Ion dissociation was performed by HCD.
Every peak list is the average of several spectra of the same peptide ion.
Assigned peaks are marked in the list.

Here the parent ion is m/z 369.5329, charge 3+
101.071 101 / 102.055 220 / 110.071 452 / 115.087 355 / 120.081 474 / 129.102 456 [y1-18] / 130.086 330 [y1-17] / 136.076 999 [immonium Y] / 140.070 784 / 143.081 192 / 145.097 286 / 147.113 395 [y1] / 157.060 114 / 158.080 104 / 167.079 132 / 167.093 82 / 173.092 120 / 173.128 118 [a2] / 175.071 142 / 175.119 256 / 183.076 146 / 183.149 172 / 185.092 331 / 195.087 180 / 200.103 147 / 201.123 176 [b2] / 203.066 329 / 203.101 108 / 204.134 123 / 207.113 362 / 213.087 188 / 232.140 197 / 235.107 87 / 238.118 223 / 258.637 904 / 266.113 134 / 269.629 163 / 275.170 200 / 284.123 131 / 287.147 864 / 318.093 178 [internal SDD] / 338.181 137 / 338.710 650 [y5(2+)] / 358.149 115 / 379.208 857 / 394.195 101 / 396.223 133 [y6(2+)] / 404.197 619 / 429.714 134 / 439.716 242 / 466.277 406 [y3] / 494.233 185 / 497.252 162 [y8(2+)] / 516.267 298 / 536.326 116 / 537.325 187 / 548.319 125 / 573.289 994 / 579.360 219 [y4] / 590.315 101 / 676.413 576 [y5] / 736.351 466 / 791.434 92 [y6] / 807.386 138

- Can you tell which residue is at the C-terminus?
  Lysine, i.e. K.

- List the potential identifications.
  LSDDPIYRK
Confidence in the match: 99%

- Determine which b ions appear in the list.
  b2.

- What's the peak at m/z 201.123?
  The peak at m/z 201.123 is assigned to b2, which represents the first 2 residues (LS), charge 1+.

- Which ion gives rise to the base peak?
  m/z 136.076 = immonium Y; the immonium ion of tyrosine.

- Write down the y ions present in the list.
  y1, y3, y4, y5, y6 and y8.